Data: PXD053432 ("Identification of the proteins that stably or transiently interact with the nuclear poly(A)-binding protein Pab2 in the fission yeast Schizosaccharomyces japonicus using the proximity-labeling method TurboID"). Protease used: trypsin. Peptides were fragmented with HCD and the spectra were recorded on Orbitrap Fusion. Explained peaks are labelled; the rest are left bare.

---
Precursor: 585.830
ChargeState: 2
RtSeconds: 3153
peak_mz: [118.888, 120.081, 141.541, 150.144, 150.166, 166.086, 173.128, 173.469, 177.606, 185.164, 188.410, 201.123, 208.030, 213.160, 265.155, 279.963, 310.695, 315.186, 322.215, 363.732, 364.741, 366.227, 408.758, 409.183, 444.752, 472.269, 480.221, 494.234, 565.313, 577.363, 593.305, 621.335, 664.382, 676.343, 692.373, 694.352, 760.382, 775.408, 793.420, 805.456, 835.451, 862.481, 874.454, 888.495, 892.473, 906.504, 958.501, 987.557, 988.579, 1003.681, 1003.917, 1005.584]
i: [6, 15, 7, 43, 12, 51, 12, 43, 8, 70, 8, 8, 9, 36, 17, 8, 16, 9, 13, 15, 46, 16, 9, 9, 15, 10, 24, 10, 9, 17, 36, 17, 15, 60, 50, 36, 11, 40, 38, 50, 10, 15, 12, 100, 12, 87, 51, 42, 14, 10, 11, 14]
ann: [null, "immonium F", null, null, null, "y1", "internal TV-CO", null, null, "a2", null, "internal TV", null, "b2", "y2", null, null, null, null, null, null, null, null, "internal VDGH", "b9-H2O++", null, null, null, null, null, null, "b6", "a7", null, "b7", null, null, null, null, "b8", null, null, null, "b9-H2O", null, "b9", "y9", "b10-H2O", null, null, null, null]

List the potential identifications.
#1 LVVDGHAITVF (prob. 99%)

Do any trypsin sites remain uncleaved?
None.

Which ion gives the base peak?
The peak at m/z 888.495 belongs to b9-H2O, i.e. the first 9 residues (LVVDGHAIT), charge 1+ after loss of water.

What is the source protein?
Glyceraldehyde-3-phosphate dehydrogenase (SJAG_06621, T0S2Y8), residues 67 to 77; number of other genes with the same peptide: 1.

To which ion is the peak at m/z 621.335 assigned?
The signal at m/z 621.335 corresponds to b6, namely the first 6 residues (LVVDGH), charge 1+.